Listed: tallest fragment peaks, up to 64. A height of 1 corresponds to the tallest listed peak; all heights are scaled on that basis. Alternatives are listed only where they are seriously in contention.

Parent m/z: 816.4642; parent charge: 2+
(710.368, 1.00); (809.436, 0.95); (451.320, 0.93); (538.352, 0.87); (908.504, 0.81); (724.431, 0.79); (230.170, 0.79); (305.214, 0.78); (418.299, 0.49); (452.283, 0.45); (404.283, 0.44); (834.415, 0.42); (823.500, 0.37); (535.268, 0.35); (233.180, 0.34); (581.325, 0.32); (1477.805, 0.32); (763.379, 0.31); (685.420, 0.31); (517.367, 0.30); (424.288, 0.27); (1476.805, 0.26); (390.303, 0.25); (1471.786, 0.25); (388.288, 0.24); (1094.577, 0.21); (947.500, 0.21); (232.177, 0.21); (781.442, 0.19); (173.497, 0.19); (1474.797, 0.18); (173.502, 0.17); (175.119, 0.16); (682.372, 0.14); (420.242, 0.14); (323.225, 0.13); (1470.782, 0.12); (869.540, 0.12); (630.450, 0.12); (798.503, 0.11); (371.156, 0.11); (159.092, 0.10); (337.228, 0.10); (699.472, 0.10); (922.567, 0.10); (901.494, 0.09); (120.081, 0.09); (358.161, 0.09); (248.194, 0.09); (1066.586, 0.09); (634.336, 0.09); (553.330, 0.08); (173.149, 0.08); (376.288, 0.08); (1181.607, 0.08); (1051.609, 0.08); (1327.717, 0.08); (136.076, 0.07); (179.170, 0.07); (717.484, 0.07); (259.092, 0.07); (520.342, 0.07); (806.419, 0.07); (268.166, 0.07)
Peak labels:
b3 710.368
b4 809.436
y1 451.320
y2 538.352
b5 908.504
y3 724.431
cleaved tag 305.214
b1 452.283
y4 823.500
b2 581.325
a1 424.288
b6 1094.577
a4 781.442
a3 682.372
Imm-W 159.092
y5 922.567
Imm-F 120.081
int(EEV) 358.161
a6 1066.586
a2 553.330
b7 1181.607
y6 1051.609
int(EE) 259.092
y2-H2O 520.342
ID: [TMTpro]-FEEVVWSK[TMTpro]
Confidence: 0.99
Explained intensity: 53%
Cleavages seen: 7 of 7
Protein match: Neuroligin-2 (Nlgn2, Q62888)
Protein positions: 565-572
Stretches of unproven order: none

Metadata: Taxon: Rattus norvegicus. The sample: material: whole brain. Enzyme used for proteolysis: trypsin. Instrument: Orbitrap Fusion (fragmentation by HCD).